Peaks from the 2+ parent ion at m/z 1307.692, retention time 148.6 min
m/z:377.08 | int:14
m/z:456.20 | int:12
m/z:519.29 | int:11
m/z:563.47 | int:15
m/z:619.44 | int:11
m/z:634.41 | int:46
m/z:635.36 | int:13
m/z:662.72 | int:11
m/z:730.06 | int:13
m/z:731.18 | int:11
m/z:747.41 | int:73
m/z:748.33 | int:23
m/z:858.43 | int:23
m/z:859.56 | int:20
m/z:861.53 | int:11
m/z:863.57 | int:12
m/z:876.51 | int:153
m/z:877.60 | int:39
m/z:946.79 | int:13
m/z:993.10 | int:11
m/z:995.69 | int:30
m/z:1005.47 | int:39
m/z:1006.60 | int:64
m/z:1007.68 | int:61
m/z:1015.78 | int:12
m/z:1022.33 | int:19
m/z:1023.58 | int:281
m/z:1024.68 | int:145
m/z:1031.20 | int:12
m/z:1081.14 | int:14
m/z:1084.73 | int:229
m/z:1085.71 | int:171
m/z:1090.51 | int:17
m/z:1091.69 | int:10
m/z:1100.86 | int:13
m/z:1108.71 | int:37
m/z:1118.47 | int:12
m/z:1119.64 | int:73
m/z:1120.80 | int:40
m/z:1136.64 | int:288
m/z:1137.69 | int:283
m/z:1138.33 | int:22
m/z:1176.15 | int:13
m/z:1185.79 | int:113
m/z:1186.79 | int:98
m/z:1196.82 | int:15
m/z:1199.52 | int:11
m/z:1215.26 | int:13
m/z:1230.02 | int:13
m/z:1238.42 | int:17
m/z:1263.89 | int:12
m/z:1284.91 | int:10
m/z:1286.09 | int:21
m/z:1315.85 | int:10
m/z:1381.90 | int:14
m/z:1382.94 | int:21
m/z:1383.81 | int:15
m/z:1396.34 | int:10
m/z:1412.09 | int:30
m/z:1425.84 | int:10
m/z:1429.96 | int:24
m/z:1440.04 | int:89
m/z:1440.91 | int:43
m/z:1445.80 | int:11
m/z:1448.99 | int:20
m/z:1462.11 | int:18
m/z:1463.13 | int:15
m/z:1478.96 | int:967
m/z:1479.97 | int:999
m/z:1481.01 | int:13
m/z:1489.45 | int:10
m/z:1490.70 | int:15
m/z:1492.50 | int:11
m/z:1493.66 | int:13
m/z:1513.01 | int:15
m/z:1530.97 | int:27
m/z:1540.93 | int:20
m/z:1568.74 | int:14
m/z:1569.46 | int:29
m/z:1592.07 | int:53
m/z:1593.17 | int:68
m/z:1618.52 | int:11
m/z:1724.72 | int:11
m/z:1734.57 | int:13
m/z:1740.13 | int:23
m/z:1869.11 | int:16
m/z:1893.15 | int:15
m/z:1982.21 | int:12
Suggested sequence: [Carbamidomethyl]-ISFNDIEFLPPVTPPNNVIAFGR
ID confidence: 70%
Measured neutral mass: 2613.369 Da
Fragment assignments:
- y5, 563.47
- b5, 634.41
- b5 isotope, 635.36
- b6, 747.41
- b6 isotope, 748.33
- b7-H2O, 858.43
- b7, 876.51
- b7 isotope, 877.60
- a8, 995.69
- b8-H2O, 1005.47
- b8-NH3, 1006.60
- b8, 1023.58
- b8 isotope, 1024.68
- y10, 1084.73
- y10 isotope, 1085.71
- a9, 1108.71
- b9-NH3, 1119.64
- b9-NH3 isotope, 1120.80
- b9, 1136.64
- y11, 1185.79
- y11 isotope, 1186.79
- b12, 1429.96
- y14, 1478.96
- y14 isotope, 1479.97
- b13, 1530.97
- y15, 1592.07

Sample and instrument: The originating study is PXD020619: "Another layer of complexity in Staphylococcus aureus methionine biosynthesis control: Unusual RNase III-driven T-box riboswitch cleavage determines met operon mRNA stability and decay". Taxonomy: Staphylococcus aureus subsp. aureus str. Newman. Conditions of this sample: strain: Newman; material: cells; medium: chemically defined medium without methionine; treatment: methionine addition after methionine deprivation; dose: 10 mM methionine; time: 240 min after methionine addition; method: Orbitrap Elite, label-free. Proteolysis: trypsin. The spectra were recorded with CID fragmentation. Expect fragment mass errors of up to 0.5 m/z.